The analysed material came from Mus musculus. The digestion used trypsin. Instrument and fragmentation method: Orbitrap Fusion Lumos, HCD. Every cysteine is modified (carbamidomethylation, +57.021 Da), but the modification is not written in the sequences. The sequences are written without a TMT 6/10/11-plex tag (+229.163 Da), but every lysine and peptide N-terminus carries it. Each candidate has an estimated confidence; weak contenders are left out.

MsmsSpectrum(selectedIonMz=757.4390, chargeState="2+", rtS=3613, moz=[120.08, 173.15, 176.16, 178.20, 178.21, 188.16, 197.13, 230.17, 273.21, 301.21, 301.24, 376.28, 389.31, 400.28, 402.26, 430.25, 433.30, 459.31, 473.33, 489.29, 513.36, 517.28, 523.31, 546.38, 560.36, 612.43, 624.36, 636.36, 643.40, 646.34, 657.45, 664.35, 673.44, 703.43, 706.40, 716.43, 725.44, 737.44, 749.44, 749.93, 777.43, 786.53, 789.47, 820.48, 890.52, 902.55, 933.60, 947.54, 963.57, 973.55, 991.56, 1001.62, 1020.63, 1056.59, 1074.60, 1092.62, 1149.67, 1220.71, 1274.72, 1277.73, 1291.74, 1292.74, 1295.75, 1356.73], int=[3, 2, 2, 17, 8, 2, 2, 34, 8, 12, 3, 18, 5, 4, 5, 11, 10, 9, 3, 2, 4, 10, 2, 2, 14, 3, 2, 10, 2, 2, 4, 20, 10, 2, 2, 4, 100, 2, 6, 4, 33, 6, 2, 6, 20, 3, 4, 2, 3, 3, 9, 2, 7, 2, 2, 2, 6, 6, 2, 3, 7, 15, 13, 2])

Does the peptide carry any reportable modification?
Yes. Present: oxidation on M8.

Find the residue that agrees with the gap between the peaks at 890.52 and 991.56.
Peak-to-peak difference 101.04; matches threonine (T), residue mass 101.05.

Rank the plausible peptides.
AESFLLTM[Oxidation]K [0.99]

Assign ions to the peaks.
[(376.28, "y1"), (523.31, "y2"), (624.36, "y3"), (737.44, "y4"), (301.21, "b1"), (430.25, "b2"), (517.28, "b3"), (664.35, "b4"), (777.43, "b5"), (890.52, "b6"), (991.56, "b7"), (459.31, "y2-CH4SO"), (560.36, "y3-CH4SO"), (673.44, "y4-CH4SO"), (786.53, "y5-CH4SO"), (933.60, "y6-CH4SO"), (1020.63, "y7-CH4SO"), (1149.67, "y8-CH4SO"), (646.34, "b4-H2O"), (973.55, "b7-H2O"), (1074.60, "b8-CH4SO"), (273.21, "a1"), (402.26, "a2"), (489.29, "a3"), (636.36, "a4"), (749.44, "a5"), (963.57, "a7"), (725.44, "precursor-CH4SO++"), (120.08, "F immonium"), (230.17, "tag ion")]

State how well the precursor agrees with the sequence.
Error +0.5 ppm vs. calculated m/z 757.4387.

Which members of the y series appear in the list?
y1, y2, y3 and y4.

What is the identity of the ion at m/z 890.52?
The peak at m/z 890.52 is assigned to b6, which represents the first 6 residues (AESFLL), charge 1+.